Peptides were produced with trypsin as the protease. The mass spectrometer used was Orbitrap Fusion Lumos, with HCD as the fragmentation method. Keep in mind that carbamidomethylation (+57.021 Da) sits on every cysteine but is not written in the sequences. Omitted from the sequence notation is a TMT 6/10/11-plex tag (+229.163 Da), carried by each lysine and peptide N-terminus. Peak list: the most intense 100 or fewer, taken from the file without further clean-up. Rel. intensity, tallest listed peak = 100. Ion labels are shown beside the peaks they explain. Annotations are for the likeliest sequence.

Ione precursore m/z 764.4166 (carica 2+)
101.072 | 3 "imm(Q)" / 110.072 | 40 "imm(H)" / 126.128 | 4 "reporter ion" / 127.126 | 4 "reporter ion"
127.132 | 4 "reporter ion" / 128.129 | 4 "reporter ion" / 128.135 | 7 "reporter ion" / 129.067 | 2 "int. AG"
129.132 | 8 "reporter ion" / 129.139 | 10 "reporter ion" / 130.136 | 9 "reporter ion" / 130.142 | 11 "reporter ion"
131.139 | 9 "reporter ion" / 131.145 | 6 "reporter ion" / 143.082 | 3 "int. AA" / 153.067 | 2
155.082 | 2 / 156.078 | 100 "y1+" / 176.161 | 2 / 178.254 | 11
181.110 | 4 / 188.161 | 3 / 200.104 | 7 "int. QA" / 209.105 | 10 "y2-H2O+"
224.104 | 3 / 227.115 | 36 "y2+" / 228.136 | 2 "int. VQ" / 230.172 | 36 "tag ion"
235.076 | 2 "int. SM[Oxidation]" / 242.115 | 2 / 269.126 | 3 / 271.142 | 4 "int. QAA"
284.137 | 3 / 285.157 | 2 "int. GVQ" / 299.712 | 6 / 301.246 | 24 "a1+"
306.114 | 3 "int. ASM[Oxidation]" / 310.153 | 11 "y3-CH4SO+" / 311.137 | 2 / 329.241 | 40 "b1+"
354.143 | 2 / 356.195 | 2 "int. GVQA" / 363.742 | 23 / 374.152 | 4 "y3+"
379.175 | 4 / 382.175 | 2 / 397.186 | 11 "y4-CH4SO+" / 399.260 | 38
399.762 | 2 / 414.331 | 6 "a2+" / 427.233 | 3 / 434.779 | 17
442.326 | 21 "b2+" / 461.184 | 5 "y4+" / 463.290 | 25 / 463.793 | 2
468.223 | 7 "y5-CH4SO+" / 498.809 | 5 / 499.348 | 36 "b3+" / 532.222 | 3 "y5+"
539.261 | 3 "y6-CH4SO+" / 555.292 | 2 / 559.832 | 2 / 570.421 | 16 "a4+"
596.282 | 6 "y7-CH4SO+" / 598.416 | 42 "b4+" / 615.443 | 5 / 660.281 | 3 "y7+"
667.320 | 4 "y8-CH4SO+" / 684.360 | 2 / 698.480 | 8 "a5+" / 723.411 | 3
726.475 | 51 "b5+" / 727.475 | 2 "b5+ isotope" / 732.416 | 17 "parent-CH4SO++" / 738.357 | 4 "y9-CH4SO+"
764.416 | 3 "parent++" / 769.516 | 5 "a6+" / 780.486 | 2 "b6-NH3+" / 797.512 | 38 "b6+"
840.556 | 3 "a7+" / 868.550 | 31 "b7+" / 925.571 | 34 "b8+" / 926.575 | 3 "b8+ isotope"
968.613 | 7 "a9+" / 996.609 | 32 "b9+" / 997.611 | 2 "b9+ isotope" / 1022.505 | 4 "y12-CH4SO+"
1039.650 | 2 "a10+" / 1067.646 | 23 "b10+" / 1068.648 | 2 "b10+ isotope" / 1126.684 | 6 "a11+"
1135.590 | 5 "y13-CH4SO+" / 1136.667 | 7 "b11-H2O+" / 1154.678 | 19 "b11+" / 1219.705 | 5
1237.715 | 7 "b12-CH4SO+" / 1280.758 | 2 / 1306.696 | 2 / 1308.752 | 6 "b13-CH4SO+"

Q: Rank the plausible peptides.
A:
* VIGVQAAGAASM[Oxidation]AH 0.99